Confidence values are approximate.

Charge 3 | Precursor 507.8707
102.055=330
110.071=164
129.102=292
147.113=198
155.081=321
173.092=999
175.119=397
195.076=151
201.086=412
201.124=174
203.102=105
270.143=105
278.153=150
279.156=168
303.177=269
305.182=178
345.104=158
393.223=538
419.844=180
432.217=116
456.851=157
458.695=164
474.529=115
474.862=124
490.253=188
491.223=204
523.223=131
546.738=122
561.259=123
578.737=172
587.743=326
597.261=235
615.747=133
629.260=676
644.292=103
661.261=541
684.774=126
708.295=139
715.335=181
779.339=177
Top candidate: AEM(+15.99)EEHAM(+15.99)EEQR 0.99
PTMs: oxidation on M3 and oxidation on M8 | Matched intensity: 58% | Backbone bonds with an ion: 10 of 11 | From protein: ABC-type xenobiotic transporter (AXG93_2550s1470, A0A176VLG8) | Observed mass: 1520.590 Da | Order not shown by the fragments: A1-E2
What each peak is: imm E 102.055; imm H 110.071; a2 173.092; y1 175.119; b2 201.086; y2 303.177; y3 432.217; y7^2 458.695; y8-CH4SO^2 491.223; y8^2 523.223; y4 561.259; y9-H2O^2 578.737; y9^2 587.743; y10-CH4SO^2 629.260; y10^2 661.261; y5 708.295; y6-CH4SO 715.335; y6 779.339

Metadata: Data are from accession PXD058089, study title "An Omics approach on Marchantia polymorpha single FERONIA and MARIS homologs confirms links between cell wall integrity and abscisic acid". Sample from Marchantia polymorpha. The digesting enzyme was trypsin. Instrument: Q Exactive Plus, HCD.